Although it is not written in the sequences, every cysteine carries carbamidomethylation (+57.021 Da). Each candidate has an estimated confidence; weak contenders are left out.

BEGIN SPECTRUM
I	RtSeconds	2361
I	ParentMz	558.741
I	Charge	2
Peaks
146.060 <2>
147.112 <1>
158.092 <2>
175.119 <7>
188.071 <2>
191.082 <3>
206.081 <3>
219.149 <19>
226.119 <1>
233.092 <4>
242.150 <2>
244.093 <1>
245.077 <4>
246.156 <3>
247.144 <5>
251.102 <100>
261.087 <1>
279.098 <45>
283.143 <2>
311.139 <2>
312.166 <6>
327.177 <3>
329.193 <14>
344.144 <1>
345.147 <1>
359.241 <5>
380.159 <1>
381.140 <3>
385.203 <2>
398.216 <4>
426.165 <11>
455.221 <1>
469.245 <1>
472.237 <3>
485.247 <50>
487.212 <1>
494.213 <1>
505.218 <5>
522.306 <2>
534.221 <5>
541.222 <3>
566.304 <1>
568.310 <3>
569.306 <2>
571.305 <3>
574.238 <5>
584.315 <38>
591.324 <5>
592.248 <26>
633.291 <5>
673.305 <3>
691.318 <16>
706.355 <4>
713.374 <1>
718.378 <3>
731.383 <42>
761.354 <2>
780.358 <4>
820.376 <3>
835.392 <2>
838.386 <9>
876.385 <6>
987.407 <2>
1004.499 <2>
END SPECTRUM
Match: DYFVSCP(ox)GR
Match probability: 70%
Measured neutral mass: 1115.467 Da
Peak annotations: 158.092 (y1-NH3) | 175.119 (y1) | 219.149 (internal FV-CO) | 247.144 (internal FV) | 251.102 (a2) | 261.087 (b2-H2O) | 279.098 (b2) | 283.143 (internal YF-CO) | 311.139 (internal YF) | 327.177 (y3-H2O) | 426.165 (b3) | 505.218 (y4) | 574.238 (y5-H2O) | 592.248 (y5) | 673.305 (y6-H2O) | 691.318 (y6) | 820.376 (y7-H2O) | 838.386 (y7)

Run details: Sample organism: Mus musculus. Sample details: genotype: wild type; material: platelet releasate; treatment: thrombin 0.5 U/ml; time: 5 min; sex: male. The proteins had been digested by trypsin. MS instrument: Q Exactive HF | fragmentation: HCD.